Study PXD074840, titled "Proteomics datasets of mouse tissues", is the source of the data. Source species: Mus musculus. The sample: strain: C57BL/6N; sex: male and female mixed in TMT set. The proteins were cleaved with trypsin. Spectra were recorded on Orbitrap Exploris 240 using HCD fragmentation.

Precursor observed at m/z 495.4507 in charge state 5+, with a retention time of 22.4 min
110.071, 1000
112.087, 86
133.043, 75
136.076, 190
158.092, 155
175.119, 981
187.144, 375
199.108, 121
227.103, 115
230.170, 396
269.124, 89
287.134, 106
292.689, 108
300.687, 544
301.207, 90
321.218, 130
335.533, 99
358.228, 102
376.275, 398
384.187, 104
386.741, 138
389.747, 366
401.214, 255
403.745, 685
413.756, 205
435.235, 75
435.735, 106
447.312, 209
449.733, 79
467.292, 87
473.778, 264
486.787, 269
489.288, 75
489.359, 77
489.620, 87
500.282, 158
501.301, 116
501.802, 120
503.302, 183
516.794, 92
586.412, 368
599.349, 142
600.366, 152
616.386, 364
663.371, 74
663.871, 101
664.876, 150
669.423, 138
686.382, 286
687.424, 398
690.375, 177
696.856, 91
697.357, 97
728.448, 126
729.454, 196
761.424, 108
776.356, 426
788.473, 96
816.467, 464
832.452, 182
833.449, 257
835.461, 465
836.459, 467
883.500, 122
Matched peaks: y1 = 175.119, y3 = 401.214, y4 = 500.282, y5 = 599.349, y6 = 686.382, b4 = 669.423, b5++ = 403.745, b7++ = 516.794, b11++ = 696.856, y1-NH3 = 158.092, y2-NH3 = 287.134, y3-NH3 = 384.187, b5-H2O = 788.473, Imm-H = 110.071, Imm-R-NH3 = 112.087, tag ion = 230.170, b11++ M+1 = 697.357
Sequence: (tmt)-RSPVHPESSEGEEHSVVPER
How sure: 0.90
Modified residues: a TMT 6/10/11-plex tag on the N-terminus | Protein's organism: Mus musculus | Observed mass: 2472.217 Da | Order not fixed by the main ion series: R1-V4, P6-E7, S8-G11, E12-H14, P18-E19
Likely co-fragmented peptide: (tmt)-ATTLAER, 2+, precursor 495.79. Ions: b3 = 503.302, b4 = 616.386, b5 = 687.424, y6 = 690.375, b6 = 816.467